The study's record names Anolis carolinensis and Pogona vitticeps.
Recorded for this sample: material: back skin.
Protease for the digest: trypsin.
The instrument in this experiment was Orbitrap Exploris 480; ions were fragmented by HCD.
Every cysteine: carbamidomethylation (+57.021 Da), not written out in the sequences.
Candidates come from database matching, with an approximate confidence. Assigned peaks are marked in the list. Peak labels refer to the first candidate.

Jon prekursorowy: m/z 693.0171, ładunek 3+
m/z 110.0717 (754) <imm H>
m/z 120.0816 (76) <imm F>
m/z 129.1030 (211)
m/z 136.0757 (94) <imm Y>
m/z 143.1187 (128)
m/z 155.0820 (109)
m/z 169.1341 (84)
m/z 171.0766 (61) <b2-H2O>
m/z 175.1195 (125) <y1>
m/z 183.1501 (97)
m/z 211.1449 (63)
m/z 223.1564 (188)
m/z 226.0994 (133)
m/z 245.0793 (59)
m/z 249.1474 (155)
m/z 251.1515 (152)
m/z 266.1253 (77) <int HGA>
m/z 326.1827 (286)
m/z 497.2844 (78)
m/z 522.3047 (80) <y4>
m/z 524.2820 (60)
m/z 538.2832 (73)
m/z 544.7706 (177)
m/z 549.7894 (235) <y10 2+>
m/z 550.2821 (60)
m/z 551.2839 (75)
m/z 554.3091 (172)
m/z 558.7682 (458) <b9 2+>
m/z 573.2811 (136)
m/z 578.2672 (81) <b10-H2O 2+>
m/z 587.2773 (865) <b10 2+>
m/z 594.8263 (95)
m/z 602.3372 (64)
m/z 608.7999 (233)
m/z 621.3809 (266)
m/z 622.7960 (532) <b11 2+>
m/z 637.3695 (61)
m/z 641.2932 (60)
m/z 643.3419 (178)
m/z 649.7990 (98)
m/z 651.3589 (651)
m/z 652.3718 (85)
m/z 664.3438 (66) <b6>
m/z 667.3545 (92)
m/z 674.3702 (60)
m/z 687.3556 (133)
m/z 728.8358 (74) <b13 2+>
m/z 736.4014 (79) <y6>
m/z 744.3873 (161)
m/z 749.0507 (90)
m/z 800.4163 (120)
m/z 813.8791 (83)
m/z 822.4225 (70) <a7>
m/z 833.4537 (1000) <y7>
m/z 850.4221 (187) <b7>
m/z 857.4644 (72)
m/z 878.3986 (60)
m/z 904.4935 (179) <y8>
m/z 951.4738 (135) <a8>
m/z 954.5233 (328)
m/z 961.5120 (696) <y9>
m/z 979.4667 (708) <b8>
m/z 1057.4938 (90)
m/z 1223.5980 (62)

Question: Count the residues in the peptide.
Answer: A total of 18 residues.

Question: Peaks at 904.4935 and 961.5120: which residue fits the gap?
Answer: The two peaks differ by 57.0185; this matches glycine (G), residue mass 57.0215.

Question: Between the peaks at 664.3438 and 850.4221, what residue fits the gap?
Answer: Gap 186.0783: tryptophan (W), residue mass 186.0793.

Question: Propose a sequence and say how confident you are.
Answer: TSFRATWEHGAPDVALYR
Estimated confidence: 99%
Probably mixed in: HISSVLYKENTGQGTPVPLTPEIER, 4+, precursor 692.12. Ions: b2 251.1515, b5 524.2820, b6 637.3695, y5 643.3419, y6 744.3873, y8 954.5233